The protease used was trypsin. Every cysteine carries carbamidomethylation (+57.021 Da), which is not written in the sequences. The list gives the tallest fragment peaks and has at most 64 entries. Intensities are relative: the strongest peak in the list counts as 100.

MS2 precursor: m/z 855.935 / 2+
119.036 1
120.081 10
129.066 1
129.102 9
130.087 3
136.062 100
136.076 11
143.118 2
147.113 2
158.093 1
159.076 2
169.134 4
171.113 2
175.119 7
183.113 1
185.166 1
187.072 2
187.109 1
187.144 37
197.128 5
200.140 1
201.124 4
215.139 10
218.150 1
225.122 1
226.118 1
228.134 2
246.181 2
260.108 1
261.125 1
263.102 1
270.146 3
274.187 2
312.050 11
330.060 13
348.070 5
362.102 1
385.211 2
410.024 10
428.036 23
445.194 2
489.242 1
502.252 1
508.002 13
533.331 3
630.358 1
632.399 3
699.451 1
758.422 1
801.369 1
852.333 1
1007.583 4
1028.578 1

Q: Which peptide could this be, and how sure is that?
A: {"TIDDMQFDIVSTVVK": "very strong, 99%"}

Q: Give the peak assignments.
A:
- y1, 147.113
- y2, 246.181
- y5, 533.331
- y6, 632.399
- y9, 1007.583
- b2, 215.139
- b4, 445.194
- y1-H2O, 129.102
- y1-NH3, 130.087
- b2-H2O, 197.128
- a2, 187.144
- int. DDM, 362.102
- F immonium, 120.081